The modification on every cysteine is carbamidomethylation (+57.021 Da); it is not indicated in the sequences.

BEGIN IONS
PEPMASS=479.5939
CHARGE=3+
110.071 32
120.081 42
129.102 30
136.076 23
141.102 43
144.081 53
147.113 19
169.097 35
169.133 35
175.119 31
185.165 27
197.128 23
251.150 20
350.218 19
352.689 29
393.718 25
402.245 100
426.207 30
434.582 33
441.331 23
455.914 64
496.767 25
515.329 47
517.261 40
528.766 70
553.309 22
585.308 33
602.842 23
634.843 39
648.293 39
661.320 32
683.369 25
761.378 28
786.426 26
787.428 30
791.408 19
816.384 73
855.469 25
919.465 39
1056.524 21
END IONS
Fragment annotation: [(110.07, "imm. H"), (141.10, "a2"), (169.10, "b2"), (175.12, "y1"), (350.22, "internal VIH"), (402.25, "y4"), (455.91, "y12^3"), (496.77, "y9-CH4SO^2"), (515.33, "y5"), (528.77, "y9^2"), (553.31, "y10-CH4SO^2"), (585.31, "y10^2"), (602.84, "y11-CH4SO^2"), (634.84, "y11^2"), (683.37, "y12^2"), (791.41, "y7"), (855.47, "y8-CH4SO"), (919.47, "y8"), (1056.52, "y9")]
Ranking:
1. APVIHQEM(+15.99)IGGLR, 0.99
Theoretical neutral mass: 1435.7606 Da
Precursor mass error: -0.5 ppm
Bonds covered: 9 of 12
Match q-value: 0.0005
Source protein: Complement C3 (C3, P01024)
Species: Homo sapiens
Observed mass: 1435.760 Da
Peptide ends: one end was not made by the enzyme
Order taken from the database: E7-M8, G10-L12

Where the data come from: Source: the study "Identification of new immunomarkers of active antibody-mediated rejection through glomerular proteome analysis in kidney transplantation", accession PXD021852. The sample was taken from Homo sapiens. Recorded for this sample: material: laser-microdissected glomeruli from FFPE kidney allograft biopsy. The proteins were cleaved with trypsin. Analysis was carried out on Orbitrap Fusion Lumos.